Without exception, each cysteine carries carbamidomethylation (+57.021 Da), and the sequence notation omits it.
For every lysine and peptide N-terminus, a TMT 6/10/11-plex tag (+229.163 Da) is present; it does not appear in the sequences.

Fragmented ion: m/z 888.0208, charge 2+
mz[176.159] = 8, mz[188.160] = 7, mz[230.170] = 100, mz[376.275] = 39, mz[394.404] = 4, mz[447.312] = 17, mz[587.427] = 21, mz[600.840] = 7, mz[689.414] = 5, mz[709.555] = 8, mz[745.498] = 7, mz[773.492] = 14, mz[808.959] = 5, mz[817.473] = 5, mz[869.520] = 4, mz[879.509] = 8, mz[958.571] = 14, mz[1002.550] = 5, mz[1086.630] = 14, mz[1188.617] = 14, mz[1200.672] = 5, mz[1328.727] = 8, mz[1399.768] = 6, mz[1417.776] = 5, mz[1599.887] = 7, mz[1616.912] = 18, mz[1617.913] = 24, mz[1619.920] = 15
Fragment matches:
376.275  y1+ +K
447.312  y2+ +A
689.414  y4+ +NQ
817.473  y5+ +Q
1002.550  y7+ +AN
1188.617  y9+ +GE
587.427  b1+ +K
773.492  b3+ +GE
958.571  b5+ +AN
1086.630  b6+ +Q
1200.672  b7+ +N
600.840  b7++
1328.727  b8+ +Q
1399.768  b9+ +A
745.498  a3+
879.509  precursor-NH3++
230.170  intact tag
Ranking:
#1 KGEANQNQAK (confidence 0.99)
PTMs: only the fixed ones
Bonds covered: 7 of 9
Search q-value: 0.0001
Protein match: Ribosome-binding protein 1 (Rrbp1, Q99PL5)
Species: Mus musculus
Neutral mass: 1774.027 Da
Stretches of unproven order: G2-E3, A4-N5

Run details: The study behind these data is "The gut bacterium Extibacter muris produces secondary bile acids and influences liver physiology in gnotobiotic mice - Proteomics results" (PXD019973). Source organism: Mus musculus. Mice were colonized from birth with the minimal microbiota Oligo-MM with or without Extibacter muris and fed a low-fat or high-fat diet for eight weeks. Liver proteomes were measured by TMT-labelled untargeted proteomics to assess the effect of E. muris colonization. Experimental condition: material: liver. Protease used: trypsin. Recorded on Q Exactive HF.